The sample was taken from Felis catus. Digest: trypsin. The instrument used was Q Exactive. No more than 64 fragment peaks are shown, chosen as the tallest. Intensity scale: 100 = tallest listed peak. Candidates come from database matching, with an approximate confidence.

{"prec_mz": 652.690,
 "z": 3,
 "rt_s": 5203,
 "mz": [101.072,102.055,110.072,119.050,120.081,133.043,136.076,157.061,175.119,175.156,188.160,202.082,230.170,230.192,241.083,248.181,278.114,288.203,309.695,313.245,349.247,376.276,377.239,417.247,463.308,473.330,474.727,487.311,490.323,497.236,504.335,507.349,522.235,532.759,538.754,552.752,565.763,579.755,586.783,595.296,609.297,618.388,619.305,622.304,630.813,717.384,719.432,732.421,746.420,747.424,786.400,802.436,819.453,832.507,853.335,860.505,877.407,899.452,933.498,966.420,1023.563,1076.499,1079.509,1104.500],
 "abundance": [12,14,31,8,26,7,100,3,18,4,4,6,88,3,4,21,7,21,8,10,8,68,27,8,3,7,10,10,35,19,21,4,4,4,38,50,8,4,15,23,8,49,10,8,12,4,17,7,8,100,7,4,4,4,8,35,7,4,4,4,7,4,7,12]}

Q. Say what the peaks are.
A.
- imm Q, 101.07
- imm E, 102.06
- imm F, 120.08
- imm Y, 136.08
- NS internal, 202.08
- intact tag, 230.17
- YN internal, 278.11
- y3 2+, 309.70
- a1, 349.25
- y1, 376.28
- b1, 377.24
- y2-NH3, 487.31
- b2, 490.32
- y2, 504.34
- a4, 719.43
- y4, 732.42
- b4, 747.42
- y5, 819.45
- b5, 860.51
- y6, 933.50
- b6, 1023.56

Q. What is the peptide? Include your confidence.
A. [TMT6plex]-FLQEIYNSNNQK[TMT6plex] (confidence 99%)

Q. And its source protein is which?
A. Fibrinogen C-terminal domain-containing protein (FGG, A0ABI7YZQ5), residues 135 to 146.

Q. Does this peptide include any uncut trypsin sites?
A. No site was missed.

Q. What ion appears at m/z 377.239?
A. Peak at m/z 377.239, assigned b1: the first residue (F), charge 1+.

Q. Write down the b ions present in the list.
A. b1, b2, b4, b5 and b6.